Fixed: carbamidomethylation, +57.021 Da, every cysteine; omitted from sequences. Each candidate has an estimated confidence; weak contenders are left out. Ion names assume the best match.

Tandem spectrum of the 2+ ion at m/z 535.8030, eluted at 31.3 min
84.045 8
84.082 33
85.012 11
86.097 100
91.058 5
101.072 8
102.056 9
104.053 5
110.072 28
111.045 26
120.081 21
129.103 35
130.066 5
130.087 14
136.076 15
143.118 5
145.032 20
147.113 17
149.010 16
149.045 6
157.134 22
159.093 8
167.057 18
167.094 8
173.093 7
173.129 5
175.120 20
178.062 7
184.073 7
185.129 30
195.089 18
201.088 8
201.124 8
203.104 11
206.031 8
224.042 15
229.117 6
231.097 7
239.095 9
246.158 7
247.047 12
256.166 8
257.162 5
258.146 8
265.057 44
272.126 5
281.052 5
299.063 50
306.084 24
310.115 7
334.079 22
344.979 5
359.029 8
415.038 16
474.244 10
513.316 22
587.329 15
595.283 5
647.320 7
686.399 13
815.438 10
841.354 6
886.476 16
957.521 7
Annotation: y1 at 175.12 | y2 at 246.16 | y4 at 474.24 | y5 at 587.33 | y6 at 686.40 | y7 at 815.44 | y8 at 886.48 | y9 at 957.52 | b2 at 185.13 | b3 at 256.17 | a2 at 157.13 | internal-AAE at 272.13 | Imm-E-H2O at 84.05 | Imm-L/I at 86.10 | Imm-E at 102.06
Peptide: IAAEVINNAR
Reliability: 0.99
PTMs: none; Molecular formula: C45H79N15O15; Precursor mass error: +3.2 ppm; Cleavages seen: 8 of 9; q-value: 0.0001; Protein: Acetolactate synthase (ilvB, Q1PZC9); Location: 202-211; Taxon: Kuenenia stuttgartiensis; Observed mass: 1069.591 Da

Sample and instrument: The study's record names Candidatus Kuenenia stuttgartensis and Candidatus Brocadia sapporoensis. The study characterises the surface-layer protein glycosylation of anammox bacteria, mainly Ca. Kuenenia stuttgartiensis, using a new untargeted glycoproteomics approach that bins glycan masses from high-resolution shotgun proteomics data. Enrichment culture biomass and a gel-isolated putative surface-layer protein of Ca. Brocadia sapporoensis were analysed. Recorded for this sample: material: enrichment culture biomass. The peptides come from proteins digested with trypsin. Mass spectrometer Q Exactive, fragmentation HCD.